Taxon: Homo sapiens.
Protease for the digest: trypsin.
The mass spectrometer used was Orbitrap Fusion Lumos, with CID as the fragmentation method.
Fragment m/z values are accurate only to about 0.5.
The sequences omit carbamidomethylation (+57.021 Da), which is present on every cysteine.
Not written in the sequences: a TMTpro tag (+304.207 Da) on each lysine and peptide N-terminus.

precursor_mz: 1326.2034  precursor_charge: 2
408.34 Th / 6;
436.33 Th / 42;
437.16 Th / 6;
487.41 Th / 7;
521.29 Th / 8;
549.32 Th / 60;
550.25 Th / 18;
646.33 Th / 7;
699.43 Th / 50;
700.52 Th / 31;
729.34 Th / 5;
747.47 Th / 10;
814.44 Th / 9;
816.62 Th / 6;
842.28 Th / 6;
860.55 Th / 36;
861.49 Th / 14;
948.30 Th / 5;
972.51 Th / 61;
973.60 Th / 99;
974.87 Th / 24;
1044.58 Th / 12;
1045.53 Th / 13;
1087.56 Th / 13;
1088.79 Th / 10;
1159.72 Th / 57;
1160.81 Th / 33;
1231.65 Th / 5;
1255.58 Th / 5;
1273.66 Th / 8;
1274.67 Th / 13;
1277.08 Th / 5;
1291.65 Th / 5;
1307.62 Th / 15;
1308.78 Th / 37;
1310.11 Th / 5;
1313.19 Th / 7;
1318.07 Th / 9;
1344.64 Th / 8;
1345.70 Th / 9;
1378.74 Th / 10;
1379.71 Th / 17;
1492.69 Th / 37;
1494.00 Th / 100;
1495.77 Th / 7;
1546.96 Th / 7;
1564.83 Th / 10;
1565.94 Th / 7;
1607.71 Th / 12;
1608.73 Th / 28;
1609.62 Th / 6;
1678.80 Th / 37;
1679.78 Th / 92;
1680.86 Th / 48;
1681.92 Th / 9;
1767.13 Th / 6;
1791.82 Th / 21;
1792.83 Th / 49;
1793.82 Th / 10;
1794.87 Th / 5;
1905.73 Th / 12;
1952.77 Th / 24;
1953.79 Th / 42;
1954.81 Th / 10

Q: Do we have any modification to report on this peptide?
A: No, nothing to report.

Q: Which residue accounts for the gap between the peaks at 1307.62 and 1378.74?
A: Between the peaks lies a gap of 71.12, matching alanine (A), for which the residue mass is 71.04.

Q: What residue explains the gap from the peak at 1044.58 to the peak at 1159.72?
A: Spacing 115.14 -> aspartate (D), residue mass 115.03.

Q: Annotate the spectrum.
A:
408.34 a1
436.33 b1
437.16 b1 isotope
487.41 y4
521.29 a2
549.32 b2
550.25 b2 isotope
646.33 b3
699.43 y6
729.34 b4-H2O
747.47 b4
814.44 y7
860.55 b5
861.49 b5 isotope
972.51 y9
973.60 b6
1044.58 b7
1087.56 y10
1159.72 b8
1160.81 b8 isotope
1255.58 b9-H2O
1273.66 b9
1307.62 y12
1318.07 p-NH3^2+
1344.64 b10
1378.74 y13
1492.69 y14
1564.83 b12
1565.94 b12 isotope
1607.71 y15
1678.80 y16
1679.78 b13
1680.86 b13 isotope
1791.82 y17

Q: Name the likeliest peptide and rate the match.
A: MLPTIIADNAGYDSADLVAQLR
P(correct): 99%